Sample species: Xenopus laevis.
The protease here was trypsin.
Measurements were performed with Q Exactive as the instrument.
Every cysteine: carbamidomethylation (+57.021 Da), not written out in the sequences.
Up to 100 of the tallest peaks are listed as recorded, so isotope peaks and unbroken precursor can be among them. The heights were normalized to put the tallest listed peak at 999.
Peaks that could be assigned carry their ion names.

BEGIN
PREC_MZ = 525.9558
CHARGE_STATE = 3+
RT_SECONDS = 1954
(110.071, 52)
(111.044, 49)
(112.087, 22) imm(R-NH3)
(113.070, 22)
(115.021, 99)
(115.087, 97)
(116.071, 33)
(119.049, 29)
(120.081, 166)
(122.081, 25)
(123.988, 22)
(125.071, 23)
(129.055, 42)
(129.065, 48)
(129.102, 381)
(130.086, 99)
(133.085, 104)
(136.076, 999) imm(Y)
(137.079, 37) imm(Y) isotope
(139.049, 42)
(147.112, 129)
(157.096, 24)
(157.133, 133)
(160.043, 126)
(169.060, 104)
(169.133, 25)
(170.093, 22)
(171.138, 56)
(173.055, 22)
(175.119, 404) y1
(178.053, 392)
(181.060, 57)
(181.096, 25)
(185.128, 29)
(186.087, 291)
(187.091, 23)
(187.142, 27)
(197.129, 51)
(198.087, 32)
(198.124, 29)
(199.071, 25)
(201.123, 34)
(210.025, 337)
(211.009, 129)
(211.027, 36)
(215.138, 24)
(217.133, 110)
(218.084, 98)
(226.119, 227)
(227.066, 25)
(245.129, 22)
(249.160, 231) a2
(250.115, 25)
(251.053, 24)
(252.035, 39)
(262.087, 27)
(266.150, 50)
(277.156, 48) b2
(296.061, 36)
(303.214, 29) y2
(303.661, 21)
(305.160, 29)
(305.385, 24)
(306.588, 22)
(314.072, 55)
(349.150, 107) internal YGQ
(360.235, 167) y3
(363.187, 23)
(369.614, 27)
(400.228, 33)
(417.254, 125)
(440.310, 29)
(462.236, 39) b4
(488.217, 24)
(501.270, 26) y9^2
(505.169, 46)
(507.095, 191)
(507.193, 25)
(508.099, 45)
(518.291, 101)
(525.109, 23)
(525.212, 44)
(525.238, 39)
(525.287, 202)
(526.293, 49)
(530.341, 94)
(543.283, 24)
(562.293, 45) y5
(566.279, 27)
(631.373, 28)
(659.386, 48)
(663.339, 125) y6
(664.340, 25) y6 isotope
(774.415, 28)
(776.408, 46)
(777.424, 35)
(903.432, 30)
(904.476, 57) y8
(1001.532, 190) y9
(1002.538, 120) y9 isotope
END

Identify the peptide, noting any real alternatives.
IYGQIPQITSDGKR (prob. 99%)

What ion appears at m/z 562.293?
It is y5 at m/z 562.293: the last 5 residues (SDGKR), charge 1+.

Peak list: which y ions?
y1, y2, y3, y5, y6, y8 and y9.